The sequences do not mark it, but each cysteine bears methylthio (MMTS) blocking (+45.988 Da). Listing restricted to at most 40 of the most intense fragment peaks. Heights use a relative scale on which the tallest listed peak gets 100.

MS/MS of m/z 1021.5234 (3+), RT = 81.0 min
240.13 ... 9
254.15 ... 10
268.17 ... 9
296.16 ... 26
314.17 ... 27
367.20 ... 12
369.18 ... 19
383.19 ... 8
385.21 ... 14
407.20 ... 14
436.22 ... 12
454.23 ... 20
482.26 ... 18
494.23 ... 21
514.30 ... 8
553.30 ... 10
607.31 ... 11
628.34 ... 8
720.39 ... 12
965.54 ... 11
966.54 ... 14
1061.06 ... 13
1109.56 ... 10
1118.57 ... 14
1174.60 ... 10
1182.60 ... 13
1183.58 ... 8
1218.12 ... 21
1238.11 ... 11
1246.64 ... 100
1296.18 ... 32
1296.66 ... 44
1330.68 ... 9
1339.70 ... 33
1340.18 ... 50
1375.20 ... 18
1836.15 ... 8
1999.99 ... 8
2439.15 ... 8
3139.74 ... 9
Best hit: EALASVGAQDAISLVSTREEISDLLSMEK, 0.90
PTMs: none | Mass error: -0.2 ppm | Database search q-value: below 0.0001 | Protein match: Probable delta-1-pyrroline-5-carboxylate synthase (LOC103519743, A0A1S3DJA4) | Protein positions: 74-102 | Residues whose order the peaks leave open: E1-L3, A11-D23, M27-K29
Assignments: b(3)-H2O 296.16; b(3) 314.17; b(4)-H2O 367.20; b(4) 385.21; y(3) 407.20; b(5)-H2O 454.23; y(4) 494.23; b(6)-H2O 553.30; y(5) 607.31; b(7) 628.34; y(6) 720.39; y(19)++ 1061.06; b(12)-NH3 1109.56; y(20)++ 1118.57; y(21)++ 1182.60; y(22)++ 1218.12; y(23)-NH3++ 1238.11; y(23)++ 1246.64; y(24)++ 1296.18; y(25)-H2O++ 1330.68; y(25)++ 1339.70; y(26)++ 1375.20

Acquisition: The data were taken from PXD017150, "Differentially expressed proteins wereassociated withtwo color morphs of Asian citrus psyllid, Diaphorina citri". The sample is from Diaphorina citri. Proteolytic enzyme: trypsin. Spectra from Q Exactive.